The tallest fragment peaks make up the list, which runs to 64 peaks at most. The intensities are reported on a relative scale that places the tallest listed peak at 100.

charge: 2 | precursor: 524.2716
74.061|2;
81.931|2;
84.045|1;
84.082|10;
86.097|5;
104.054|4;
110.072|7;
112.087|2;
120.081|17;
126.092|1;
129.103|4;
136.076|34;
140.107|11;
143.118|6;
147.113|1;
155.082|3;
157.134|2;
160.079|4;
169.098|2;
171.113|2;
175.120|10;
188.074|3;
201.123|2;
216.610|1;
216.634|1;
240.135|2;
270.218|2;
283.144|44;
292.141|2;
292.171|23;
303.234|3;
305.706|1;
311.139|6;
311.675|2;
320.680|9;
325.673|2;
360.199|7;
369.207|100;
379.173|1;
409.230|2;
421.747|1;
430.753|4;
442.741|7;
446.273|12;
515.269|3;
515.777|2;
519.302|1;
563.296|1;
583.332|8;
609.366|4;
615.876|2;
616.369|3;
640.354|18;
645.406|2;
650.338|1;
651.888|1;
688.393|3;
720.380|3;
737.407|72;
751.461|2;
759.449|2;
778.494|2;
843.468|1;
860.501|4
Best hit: YFPGHSK[Propionyl]R, probability 90%
Bonds covered: 6 of 7
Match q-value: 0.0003
Source protein: WD repeat-containing protein 82 (WDR82, Q6UXN9)
Protein positions: 102-109
Organism: Homo sapiens
Neutral mass: 1046.529 Da
Annotated peaks:
* 175.120 = y1
* 446.273 = y3
* 583.332 = y4
* 292.171 = y4 2+
* 640.354 = y5
* 320.680 = y5 2+
* 737.407 = y6
* 369.207 = y6 2+
* 442.741 = y7 2+
* 311.139 = b2
* 311.675 = y5-H2O 2+
* 720.380 = y6-NH3
* 360.199 = y6-H2O 2+
* 283.144 = a2
* 515.269 = precursor-H2O 2+
* 155.082 = int. PG
* 292.141 = int. PGH
* 379.173 = int. PGHS
* 563.296 = int. PGHSK[Propionyl]
* 110.072 = immonium H
* 112.087 = immonium R-NH3
* 120.081 = immonium F
* 136.076 = immonium Y

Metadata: Source organism: Homo sapiens. Sample conditions: strain: U2OS; material: cells (histone gel bands from total extract). The peptides come from proteins digested with trypsin. MS instrument: Q Exactive HF | fragmentation: HCD.